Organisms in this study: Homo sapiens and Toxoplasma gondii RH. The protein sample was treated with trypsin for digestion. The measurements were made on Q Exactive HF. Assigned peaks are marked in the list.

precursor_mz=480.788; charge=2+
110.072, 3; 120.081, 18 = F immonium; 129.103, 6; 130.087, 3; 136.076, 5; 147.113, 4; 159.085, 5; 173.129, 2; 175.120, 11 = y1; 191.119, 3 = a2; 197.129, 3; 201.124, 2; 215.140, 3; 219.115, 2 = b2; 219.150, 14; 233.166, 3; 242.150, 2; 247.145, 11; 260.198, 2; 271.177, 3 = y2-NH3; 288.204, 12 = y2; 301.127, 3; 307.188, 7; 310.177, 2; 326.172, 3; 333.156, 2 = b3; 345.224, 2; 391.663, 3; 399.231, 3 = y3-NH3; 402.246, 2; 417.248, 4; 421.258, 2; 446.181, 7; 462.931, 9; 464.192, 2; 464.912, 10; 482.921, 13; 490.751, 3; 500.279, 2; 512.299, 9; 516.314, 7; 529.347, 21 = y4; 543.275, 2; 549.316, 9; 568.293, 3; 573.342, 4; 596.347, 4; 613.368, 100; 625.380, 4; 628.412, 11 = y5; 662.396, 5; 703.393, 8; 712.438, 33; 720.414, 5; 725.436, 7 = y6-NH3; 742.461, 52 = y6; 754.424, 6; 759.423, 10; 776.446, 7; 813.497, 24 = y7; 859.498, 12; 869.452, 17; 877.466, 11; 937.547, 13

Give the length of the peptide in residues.
It has 8 residues.

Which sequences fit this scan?
FANVLQLR
Probability correct: 0.99
Another precursor seems to contribute: VFVPVELR (2+), giving b2 247.145, y3 417.248, y4 516.314, y5 613.368, y6 712.438